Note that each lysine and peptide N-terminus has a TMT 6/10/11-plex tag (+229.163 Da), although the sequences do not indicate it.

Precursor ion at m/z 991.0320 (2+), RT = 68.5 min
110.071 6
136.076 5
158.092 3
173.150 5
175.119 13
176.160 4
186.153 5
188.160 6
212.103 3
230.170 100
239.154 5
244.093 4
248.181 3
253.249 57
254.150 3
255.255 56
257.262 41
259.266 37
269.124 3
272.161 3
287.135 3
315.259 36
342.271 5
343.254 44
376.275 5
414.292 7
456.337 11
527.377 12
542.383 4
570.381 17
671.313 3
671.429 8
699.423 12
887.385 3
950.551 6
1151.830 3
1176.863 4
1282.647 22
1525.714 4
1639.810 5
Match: IINEPTAASLAYGFER [high, 90%]
Modifications: only the fixed ones | Chemical formula: C87[13C]4H142N21[15N]O27 | Calculated mass: 1980.0519 Da | Mass error: -1.3 ppm | Cleavages seen: 6 of 15 | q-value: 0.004 | Stretches of unproven order: P5-A11, Y12-E15
Assignments: 175.119 y1 +R; 671.313 y5; 1282.647 y12; 1525.714 y14 +NE; 343.254 b1 +I; 456.337 b2 +I; 570.381 b3 +N; 699.423 b4 +E; 158.092 y1-17; 287.135 y2-17; 950.551 b7-18; 315.259 a1; 542.383 a3; 671.429 a4; 254.150 int ASL-18; 272.161 int ASL; 136.076 immonium Y; 230.170 intact tag

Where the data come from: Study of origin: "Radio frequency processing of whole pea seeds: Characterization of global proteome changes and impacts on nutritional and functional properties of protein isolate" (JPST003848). Taxonomy: Lathyrus oleraceus subsp. oleraceus. Conditions of this sample: material: seed protein isolate. The digestion used trypsin. Recorded on Q Exactive.